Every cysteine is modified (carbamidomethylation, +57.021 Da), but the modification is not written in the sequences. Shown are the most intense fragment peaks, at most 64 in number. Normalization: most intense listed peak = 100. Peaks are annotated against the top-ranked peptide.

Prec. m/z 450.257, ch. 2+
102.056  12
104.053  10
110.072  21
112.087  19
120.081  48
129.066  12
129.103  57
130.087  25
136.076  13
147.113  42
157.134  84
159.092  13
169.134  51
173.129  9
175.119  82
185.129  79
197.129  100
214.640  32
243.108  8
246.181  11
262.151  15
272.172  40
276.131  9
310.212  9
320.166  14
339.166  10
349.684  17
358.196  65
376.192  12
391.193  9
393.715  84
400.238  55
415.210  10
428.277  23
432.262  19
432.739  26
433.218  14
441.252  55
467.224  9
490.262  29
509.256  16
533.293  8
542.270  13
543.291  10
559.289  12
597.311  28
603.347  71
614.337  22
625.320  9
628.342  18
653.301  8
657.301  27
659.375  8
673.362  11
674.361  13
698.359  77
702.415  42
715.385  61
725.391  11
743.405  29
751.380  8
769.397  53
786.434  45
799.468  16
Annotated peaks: no assignments
Proposed sequence: unidentified
Some peaks fit a peptide that may have been co-isolated: VPVLVESR, 2+, precursor 449.77. Ions: y1 175.119, b2 197.129, y2 262.151, y3 391.193, y4 490.262, y5 603.347, y6 702.415, y7 799.468

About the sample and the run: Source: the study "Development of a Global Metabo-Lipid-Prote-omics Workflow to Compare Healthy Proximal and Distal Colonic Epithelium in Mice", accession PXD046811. Sample organism: Mus musculus. Experimental condition: genotype: wild type; health: healthy. Digestion enzyme: trypsin. The peptide ions were fragmented by HCD; the mass spectrometer was Q Exactive HF-X.